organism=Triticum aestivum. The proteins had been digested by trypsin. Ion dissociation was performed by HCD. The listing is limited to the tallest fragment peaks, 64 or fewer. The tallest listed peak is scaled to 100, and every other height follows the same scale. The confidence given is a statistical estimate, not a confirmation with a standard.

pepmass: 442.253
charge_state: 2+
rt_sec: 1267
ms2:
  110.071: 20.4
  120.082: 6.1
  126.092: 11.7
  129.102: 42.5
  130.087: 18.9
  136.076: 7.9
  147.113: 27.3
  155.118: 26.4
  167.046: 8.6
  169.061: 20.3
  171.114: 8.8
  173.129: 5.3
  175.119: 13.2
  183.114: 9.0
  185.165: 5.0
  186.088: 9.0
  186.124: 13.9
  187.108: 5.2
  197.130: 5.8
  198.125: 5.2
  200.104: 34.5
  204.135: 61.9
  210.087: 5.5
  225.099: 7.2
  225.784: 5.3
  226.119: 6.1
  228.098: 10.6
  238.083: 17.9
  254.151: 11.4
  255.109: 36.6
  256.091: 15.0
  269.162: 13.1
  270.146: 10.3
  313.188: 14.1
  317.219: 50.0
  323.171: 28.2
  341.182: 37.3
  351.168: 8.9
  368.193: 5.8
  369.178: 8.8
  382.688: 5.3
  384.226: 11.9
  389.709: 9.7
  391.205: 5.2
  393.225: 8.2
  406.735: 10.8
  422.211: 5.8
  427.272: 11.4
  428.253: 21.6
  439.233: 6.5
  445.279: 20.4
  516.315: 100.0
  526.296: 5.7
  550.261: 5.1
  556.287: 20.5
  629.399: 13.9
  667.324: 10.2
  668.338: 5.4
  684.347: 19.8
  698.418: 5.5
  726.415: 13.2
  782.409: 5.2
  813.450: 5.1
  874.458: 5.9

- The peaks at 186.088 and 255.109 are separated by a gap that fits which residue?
  The gap comes to 69.021. The residue that fits is serine (S) with dehydration, residue mass 69.021.

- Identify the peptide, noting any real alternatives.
  ANS(-18.01)LAQLGK (prob. 90%)

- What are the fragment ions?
  516.315 is y5 | 204.135 is y2 | 317.219 is y3 | 129.102 is y1-H2O | 255.109 is b3 | 200.104 is int(AQ) | 147.113 is y1 | 155.118 is int(S(-18.01)L-CO) | 428.253 is y4-NH3 | 445.279 is y4 | 169.061 is b2-NH3 | 130.087 is y1-NH3 | 238.083 is b3-NH3 | 313.188 is int(LAQ) | 186.124 is y2-H2O | 629.399 is y6 | 254.151 is int(S(-18.01)LA) | 406.735 is y8(2+) | 186.088 is b2 | 183.114 is int(S(-18.01)L) | 351.168 is b4-NH3 | 171.114 is int(LG) | 439.233 is b5 | 368.193 is b4 | 698.418 is y7 | 187.108 is y2-NH3 | 550.261 is b6-NH3

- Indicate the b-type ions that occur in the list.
  b2, b3, b4 and b5.

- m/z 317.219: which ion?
  Identity of m/z 317.219: y3 - the last 3 residues (LGK), charge 1+.

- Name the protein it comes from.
  Fructose-bisphosphate aldolase (FBA6, A0A9R1GUC0), residues 359 to 367; the same sequence is also encoded elsewhere (other genes: 4).